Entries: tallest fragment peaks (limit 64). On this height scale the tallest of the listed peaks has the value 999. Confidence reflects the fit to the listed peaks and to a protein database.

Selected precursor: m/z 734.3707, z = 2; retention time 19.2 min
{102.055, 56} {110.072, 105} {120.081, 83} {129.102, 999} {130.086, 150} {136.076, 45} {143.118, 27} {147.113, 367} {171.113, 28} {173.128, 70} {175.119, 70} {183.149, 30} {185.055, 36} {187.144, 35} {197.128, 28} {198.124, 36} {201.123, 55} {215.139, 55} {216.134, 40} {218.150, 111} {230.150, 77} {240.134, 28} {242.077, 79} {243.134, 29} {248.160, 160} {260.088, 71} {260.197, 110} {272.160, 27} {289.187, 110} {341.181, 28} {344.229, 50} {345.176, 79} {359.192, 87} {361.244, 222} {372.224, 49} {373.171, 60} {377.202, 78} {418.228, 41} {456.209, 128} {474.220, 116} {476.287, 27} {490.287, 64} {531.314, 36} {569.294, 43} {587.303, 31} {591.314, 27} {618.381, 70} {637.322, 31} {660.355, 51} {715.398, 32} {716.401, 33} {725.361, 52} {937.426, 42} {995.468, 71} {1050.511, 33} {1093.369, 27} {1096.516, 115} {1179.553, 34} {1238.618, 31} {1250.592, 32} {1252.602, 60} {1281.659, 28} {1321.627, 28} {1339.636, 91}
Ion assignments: 129.102 is y1-H2O, 147.113 is y1, 130.086 is y1-NH3, 1096.516 is y10, 218.150 is y2, 289.187 is y3, 1339.636 is y13, 345.176 is internal-SGVT, 995.468 is y9, 1252.602 is y12, 102.055 is imm. E, 201.123 is y2-NH3, 725.361 is prec-H2O^2, 660.355 is y6, 344.229 is a4, 372.224 is b4, 136.076 is imm. Y, 937.426 is b9, 418.228 is y4, 216.134 is b2, 531.314 is y5, 198.124 is b2-H2O, 1179.553 is b11, 1050.511 is b10, 1250.592 is b12, 1321.627 is b13, 272.160 is y3-NH3
Call: KSGVTGYDELQ(+0.98)AAK (0.99)
PTMs: deamidation on Q11
Chemical formula: C63H102N16O24
Error: +1.1 ppm
Intensity explained: 56%
Bonds covered: 10 of 13
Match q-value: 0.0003
Species: Acetivibrio thermocellus
Precursor neutral mass: 1466.727 Da

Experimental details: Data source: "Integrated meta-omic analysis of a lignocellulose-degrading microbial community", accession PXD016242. Conditions of this sample: organism: SEM1b microbial consortium (Ruminiclostridium thermocellum, Coprothermobacter proteolyticus, Methanothermobacter thermautotrophicus and others); material: cells from culture; medium: spruce cellulose medium; time: 23 h. Peptides were generated by digestion with trypsin. These are HCD spectra acquired on Q Exactive.